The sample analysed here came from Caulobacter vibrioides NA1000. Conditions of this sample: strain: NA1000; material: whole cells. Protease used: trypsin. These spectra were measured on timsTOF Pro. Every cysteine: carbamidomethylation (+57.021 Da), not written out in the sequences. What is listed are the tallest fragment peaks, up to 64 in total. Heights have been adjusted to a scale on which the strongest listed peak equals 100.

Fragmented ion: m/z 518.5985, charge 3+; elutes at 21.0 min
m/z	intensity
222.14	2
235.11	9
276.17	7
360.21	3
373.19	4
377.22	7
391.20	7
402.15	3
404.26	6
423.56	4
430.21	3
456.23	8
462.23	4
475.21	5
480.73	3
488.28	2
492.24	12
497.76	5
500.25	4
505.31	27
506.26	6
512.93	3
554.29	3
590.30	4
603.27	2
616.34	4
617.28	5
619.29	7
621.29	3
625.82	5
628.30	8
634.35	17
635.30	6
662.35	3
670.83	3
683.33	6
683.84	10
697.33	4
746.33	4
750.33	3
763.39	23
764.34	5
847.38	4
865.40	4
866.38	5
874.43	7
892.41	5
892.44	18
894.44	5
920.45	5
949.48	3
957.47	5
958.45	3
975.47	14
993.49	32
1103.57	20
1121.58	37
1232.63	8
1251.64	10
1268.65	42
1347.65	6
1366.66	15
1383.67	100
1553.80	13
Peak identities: 404.26 y3+ +TRK, 505.31 y4+ +T, 634.35 y5+ +E, 763.39 y6+ +E, 892.44 y7+ +E, 993.49 y8+ +T, 1121.58 y9+ +K, 1268.65 y10+ +F, 423.56 y10+++, 1383.67 y11+ +D, 662.35 b6+, 488.28 y4-NH3+, 616.34 y5-H2O+, 874.43 y7-H2O+, 975.47 y8-H2O+, 1103.57 y9-H2O+, 625.82 y10-H2O++, 1366.66 y11-NH3+, 683.33 y11-H2O++, 683.84 y11-NH3++, 617.28 b11-H2O++, 377.22 int FKT, 391.20 int DFK, 492.24 int DFKT
Putative IDs:
1) GIDFKTEEETTRK (secure)
Theoretical neutral mass: 1552.7733 Da; Precursor mass error: +0.2 ppm; Explained intensity: 68%; Backbone bonds with an ion: 9 of 12; From protein: Elongation factor G (fusA, B8H414); Location: 290-302; Protein's organism: Caulobacter vibrioides; Observed mass: 1552.774 Da; Order taken from the database: G1-I2, T11-K13